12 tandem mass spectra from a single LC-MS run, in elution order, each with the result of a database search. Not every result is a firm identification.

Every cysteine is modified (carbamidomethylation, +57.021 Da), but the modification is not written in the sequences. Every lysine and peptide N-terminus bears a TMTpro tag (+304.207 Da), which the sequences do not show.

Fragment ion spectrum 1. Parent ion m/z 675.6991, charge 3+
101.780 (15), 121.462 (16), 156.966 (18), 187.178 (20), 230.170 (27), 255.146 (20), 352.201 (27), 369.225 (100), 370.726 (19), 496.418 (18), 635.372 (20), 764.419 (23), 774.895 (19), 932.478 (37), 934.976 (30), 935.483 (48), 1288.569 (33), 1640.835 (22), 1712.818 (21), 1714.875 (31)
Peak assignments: 369.225 [y3], 1288.569 [y11], 635.372 [b6^2], 764.419 [b8^2], 255.146 [y2-NH3], 352.201 [y3-NH3]
Hits:
1. KTSQSEEEEPPR 90%
Calculated mass: 2024.0671 Da
Share of listed intensity explained: 40%
Species: Mus musculus

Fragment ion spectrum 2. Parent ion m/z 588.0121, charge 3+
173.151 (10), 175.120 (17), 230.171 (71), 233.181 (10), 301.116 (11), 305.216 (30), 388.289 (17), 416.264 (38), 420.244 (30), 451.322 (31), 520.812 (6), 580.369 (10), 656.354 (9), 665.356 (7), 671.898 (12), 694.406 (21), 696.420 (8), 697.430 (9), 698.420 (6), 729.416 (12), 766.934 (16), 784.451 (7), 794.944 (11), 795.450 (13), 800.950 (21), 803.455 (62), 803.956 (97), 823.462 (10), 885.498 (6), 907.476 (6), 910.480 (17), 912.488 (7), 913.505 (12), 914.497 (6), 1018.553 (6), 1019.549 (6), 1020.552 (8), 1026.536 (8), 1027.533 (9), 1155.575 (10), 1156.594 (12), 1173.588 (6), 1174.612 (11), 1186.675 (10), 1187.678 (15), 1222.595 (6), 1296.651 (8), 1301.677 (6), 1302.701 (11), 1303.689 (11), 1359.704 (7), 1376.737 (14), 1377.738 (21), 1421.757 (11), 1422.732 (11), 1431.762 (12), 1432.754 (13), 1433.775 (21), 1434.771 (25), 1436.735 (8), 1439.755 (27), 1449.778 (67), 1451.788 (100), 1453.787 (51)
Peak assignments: 451.322 [y1], 580.369 [y2], 694.406 [y3], 823.462 [y4], 910.480 [y5], 671.898 [y6^2], 420.244 [b1], 656.354 [b6^2], 305.216 [cleaved tag]
Hits:
1. DKSENEK 90%
Calculated mass: 1761.0090 Da
Share of listed intensity explained: 14%
Species: Mus musculus

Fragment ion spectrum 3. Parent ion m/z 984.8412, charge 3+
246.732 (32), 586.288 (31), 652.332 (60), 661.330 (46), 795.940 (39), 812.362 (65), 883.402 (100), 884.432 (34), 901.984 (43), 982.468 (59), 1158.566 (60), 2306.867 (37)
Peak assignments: 1158.566 [y10], 795.940 [y11^2], 901.984 [y13^2], 652.332 [b3], 812.362 [b4], 883.402 [b5], 982.468 [b6]
Hits:
1. SEMCAVPAPDKPALSEEEVER 90%
Calculated mass: 2951.4866 Da
Share of listed intensity explained: 70%
Species: Mus musculus

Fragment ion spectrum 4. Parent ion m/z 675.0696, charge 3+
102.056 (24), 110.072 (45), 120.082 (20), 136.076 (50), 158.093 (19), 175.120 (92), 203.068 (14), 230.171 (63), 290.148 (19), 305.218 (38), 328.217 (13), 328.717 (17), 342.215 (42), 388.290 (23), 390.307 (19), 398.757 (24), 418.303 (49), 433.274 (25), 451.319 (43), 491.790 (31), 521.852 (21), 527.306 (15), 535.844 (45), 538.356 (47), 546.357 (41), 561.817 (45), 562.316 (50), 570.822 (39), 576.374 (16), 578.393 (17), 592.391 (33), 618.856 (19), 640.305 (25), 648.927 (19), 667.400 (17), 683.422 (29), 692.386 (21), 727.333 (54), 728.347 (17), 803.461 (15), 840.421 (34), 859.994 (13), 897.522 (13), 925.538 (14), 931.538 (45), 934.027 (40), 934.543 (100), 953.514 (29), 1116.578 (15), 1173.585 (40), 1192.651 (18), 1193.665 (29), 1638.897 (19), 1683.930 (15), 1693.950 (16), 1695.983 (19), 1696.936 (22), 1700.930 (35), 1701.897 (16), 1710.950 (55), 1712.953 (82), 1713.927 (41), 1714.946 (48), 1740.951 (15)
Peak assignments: 175.120 [y1], 640.305 [y6], 727.333 [y7], 840.421 [y8], 953.514 [y9], 1116.578 [y10], 1173.585 [y11], 803.461 [y12^2], 418.303 [b1], 535.844 [b4^2], 592.391 [b5^2], 648.927 [b6^2], 158.093 [y1-NH3], 390.307 [a1], 136.076 [imm(Y)], 305.218 [cleaved tag]
Hits:
1. LKGYLISGSSYAR 99%
Calculated mass: 2022.1759 Da
Share of listed intensity explained: 28%
Species: Mus musculus

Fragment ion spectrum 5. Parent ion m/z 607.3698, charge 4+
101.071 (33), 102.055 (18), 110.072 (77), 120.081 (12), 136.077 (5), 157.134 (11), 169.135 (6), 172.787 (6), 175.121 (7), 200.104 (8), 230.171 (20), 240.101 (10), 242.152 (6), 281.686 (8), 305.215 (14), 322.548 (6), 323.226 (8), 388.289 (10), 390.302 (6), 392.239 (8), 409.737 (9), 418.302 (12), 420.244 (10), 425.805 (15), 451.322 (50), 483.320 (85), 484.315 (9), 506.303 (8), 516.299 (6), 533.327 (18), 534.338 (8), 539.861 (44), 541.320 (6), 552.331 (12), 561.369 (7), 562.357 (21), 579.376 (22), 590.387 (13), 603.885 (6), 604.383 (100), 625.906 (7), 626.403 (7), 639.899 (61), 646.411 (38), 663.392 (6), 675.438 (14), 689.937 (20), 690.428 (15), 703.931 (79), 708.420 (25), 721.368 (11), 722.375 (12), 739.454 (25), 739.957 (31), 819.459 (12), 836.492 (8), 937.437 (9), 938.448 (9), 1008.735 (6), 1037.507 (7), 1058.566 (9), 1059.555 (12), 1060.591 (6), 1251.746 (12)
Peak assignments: 451.322 [y1], 579.376 [y2], 708.420 [y3], 836.492 [y4], 418.302 [b1], 425.805 [b2^2], 483.320 [b3^2], 539.861 [b4^2], 604.383 [b5^2], 639.899 [b6^2], 703.931 [b7^2], 739.454 [b8^2], 561.369 [y2-H2O], 562.357 [y2-NH3], 819.459 [y4-NH3], 409.737 [y4-H2O^2], 390.302 [a1], 200.104 [int AQ], 242.152 [int LQ], 101.071 [imm(Q)], 102.055 [imm(E)], 305.215 [cleaved tag], 739.957 [b8^2 iso1]
Hits:
1. IKDIEAQALQEQK 99%
Calculated mass: 2425.4362 Da
Share of listed intensity explained: 58%

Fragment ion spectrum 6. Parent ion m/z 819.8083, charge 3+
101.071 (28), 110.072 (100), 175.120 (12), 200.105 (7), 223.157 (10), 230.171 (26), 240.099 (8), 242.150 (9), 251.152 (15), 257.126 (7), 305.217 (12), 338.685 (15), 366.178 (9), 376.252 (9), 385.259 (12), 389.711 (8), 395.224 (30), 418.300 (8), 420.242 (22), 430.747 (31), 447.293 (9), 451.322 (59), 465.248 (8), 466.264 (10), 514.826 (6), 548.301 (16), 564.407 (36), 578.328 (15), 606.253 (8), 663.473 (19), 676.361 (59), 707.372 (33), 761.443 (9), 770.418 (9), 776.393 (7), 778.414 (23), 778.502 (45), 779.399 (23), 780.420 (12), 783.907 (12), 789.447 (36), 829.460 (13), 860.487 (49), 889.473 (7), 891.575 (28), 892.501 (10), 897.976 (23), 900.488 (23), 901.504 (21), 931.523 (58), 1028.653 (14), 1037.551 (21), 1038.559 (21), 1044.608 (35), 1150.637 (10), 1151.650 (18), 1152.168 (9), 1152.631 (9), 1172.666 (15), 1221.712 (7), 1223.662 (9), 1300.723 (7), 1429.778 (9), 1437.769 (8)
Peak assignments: 451.322 [y1], 564.407 [y2], 663.473 [y3], 778.502 [y4], 891.575 [y5], 1028.653 [y6], 514.826 [y6^2], 420.242 [b1], 548.301 [b2], 676.361 [b3], 789.447 [b4], 860.487 [b5], 931.523 [b6], 1044.608 [b7], 1172.666 [b8], 1300.723 [b9], 1429.778 [b10], 783.907 [b11^2], 897.976 [b13^2], 889.473 [b13-NH3^2], 223.157 [int HL-CO], 242.150 [int QL], 251.152 [int HL], 257.126 [int QQ], 366.178 [int HLD], 465.248 [int HLDV], 101.071 [imm(Q)], 110.072 [imm(H)], 305.217 [cleaved tag]
Hits:
1. DQQLAALQQEHLDVIK 99%
Calculated mass: 2456.3884 Da
Share of listed intensity explained: 60%
Species: Mus musculus
Likely also present: AAMEALQSQALHATSQQPLR (3+, m/z 819.11): 175.120 [y1], 385.259 [y3], 447.293 [b2], 578.328 [b3], 707.372 [b4], 778.414 [b5], 829.460 [y7], 900.488 [y8], 1037.551 [y9], 1150.637 [y10]

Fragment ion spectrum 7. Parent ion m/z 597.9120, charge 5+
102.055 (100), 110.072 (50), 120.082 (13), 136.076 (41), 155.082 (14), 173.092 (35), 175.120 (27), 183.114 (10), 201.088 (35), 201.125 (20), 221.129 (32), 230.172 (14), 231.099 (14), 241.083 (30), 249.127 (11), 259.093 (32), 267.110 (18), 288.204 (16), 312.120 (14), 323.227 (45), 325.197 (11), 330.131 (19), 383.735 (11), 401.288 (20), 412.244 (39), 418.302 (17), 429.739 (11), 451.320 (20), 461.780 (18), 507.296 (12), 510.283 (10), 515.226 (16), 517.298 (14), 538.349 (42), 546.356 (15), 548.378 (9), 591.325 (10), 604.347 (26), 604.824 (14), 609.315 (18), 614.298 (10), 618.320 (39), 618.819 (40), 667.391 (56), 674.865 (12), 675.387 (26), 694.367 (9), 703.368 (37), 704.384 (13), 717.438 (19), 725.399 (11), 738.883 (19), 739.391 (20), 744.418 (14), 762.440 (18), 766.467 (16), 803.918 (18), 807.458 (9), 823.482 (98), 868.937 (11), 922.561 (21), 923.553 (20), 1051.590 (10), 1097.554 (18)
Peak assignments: 175.120 [y1], 288.204 [y2], 401.288 [y3], 538.349 [y4], 667.391 [y5], 766.467 [y6], 383.735 [y6^2], 823.482 [y7], 412.244 [y7^2], 922.561 [y8], 461.780 [y8^2], 1051.590 [y9], 510.283 [b6^2], 618.320 [b8^2], 674.865 [b9^2], 703.368 [b10^2], 738.883 [b11^2], 325.197 [y5-H2O^2], 517.298 [y9-H2O^2], 609.315 [b8-H2O^2], 694.367 [b10-H2O^2], 173.092 [int AE-CO], 183.114 [int VT-H2O], 201.088 [int AE], 201.125 [int VT], 231.099 [int EE-CO], 241.083 [int EE-H2O], 259.093 [int EE], 267.110 [int EH], 312.120 [int AEE-H2O], 330.131 [int AEE], 102.055 [imm(E)], 110.072 [imm(H)], 120.082 [imm(F)], 618.819 [b8^2 iso1]
Hits:
1. TFEHVTSEIGAEEAEEVGVEHLLR 99%
Calculated mass: 2984.5052 Da
Share of listed intensity explained: 65%
Species: Mus musculus

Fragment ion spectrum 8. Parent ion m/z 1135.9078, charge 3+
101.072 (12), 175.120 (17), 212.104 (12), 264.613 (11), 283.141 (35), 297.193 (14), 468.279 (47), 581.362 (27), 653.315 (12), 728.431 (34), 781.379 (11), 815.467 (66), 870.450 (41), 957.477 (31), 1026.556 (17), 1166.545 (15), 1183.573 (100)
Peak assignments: 175.120 [y1], 870.450 [y7], 957.477 [y8], 1183.573 [y10], 468.279 [b1], 581.362 [b2], 728.431 [b3], 815.467 [b4], 1026.556 [b7], 1166.545 [y10-NH3], 212.104 [int PGG], 283.141 [int PGQ], 101.072 [imm(Q)]
Hits:
1. YIFSPGGLSESPGQLEQQPESPLNENQR 90%
Calculated mass: 3404.6809 Da
Share of listed intensity explained: 90%
Species: Mus musculus

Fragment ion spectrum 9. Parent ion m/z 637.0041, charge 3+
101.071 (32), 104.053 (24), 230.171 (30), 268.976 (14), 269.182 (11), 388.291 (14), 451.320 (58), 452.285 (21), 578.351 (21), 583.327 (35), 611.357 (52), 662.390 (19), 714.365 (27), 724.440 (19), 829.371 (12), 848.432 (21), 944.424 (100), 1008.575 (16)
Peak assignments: 451.320 [y1], 611.357 [y2], 724.440 [y3], 452.285 [b1], 583.327 [b2], 714.365 [b3], 944.424 [b5], 101.071 [imm(Q)], 104.053 [imm(M)]
Hits:
1. FMMDDIQLCK 99%
Calculated mass: 1907.9804 Da
Share of listed intensity explained: 70%
Species: Mus musculus

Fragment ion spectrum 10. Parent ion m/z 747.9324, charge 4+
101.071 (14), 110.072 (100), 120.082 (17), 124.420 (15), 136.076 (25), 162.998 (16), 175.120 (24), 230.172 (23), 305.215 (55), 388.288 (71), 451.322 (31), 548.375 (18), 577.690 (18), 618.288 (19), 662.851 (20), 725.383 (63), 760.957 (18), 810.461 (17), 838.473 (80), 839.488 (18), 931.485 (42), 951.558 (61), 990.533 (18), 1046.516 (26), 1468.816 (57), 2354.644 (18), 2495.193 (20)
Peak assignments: 175.120 [y1], 618.288 [y5], 931.485 [y8], 1046.516 [y9], 1468.816 [y13], 725.383 [b4], 838.473 [b5], 951.558 [b6], 760.957 [b8^2], 577.690 [b10^3], 101.071 [imm(Q)], 110.072 [imm(H)], 120.082 [imm(F)], 305.215 [cleaved tag]
Hits:
1. SFGELLHKPLLVDLTVEEGQR 90%
Calculated mass: 2987.6941 Da
Share of listed intensity explained: 66%

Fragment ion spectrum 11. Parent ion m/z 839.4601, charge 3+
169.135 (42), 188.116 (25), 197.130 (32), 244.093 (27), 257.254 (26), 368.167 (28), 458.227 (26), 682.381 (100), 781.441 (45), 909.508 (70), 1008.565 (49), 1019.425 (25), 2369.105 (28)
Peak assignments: 458.227 [y4], 682.381 [b3], 781.441 [b4], 909.508 [b5], 1008.565 [b6], 244.093 [y2-H2O], 169.135 [int PV-CO], 197.130 [int PV]
Hits:
1. DYVVQVIVSQPVQTPTPVEN 90%
Calculated mass: 2515.3495 Da
Share of listed intensity explained: 75%
Species: Mus musculus

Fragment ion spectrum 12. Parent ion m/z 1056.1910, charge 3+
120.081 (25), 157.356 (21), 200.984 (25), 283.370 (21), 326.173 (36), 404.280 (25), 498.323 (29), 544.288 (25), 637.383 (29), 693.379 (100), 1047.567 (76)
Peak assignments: 637.383 [y3], 404.280 [b1], 693.379 [b4], 326.173 [int DPL]
Hits:
1. VSSDPLDSELLTMTDMMTEEEGK 60%
2. something unlisted 40%

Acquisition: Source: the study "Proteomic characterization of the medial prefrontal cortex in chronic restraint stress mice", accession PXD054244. Species: Mus musculus. The sample was digested using trypsin. Instrument = Orbitrap Fusion Lumos.